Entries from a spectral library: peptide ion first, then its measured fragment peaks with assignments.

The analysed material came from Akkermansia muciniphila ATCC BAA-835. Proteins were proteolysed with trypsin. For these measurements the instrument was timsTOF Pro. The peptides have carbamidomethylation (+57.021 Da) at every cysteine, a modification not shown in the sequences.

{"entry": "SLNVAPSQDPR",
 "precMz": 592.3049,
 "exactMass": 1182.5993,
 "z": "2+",
 "peakList": [[197.09, 1.5], [201.12, 1.7, "b2"], [214.12, 1.0, "NV internal"], [233.13, 1.3], [237.13, 1.7], [270.14, 1.6], [272.17, 26.4, "y2"], [279.12, 1.8], [285.15, 1.4], [287.17, 1.1, "a3"], [294.13, 1.6], [315.16, 9.8], [315.16, 19.3, "b3"], [328.20, 1.1], [330.18, 1.0], [341.18, 2.2], [350.17, 2.3, "y6²⁺"], [355.20, 1.1, "VAPS internal"], [369.21, 1.5], [371.23, 1.3], [372.19, 2.6], [382.22, 1.1], [386.24, 6.7, "a4"], [386.77, 1.2], [396.23, 1.4], [397.21, 1.9, "b4-NH3"], [410.17, 1.0], [410.22, 1.1], [414.23, 15.7, "b4"], [422.24, 1.4], [424.25, 1.4], [427.23, 1.1], [428.18, 1.6, "PSQD internal"], [440.25, 4.4], [450.23, 2.0], [457.28, 6.0, "a5"], [463.25, 1.2], [467.26, 4.2, "b5-H2O"], [468.24, 5.1, "b5-NH3"], [485.27, 12.2, "b5"], [492.25, 1.8, "y9²⁺"], [499.20, 5.0], [511.25, 1.1], [515.25, 1.3, "y4"], [540.70, 1.0], [551.68, 1.1], [583.79, 2.9, "parent-NH3²⁺"], [594.33, 2.1], [682.31, 1.7, "y6-NH3"], [692.36, 1.0], [699.30, 1.3], [699.34, 100.0, "y6"], [701.32, 1.5], [770.32, 1.1], [770.37, 56.0, "y7"], [770.39, 5.9], [869.44, 11.9, "y8"], [878.42, 2.4], [983.49, 6.5, "y9"], [1183.45, 1.9]]}
ID confidence: 0.99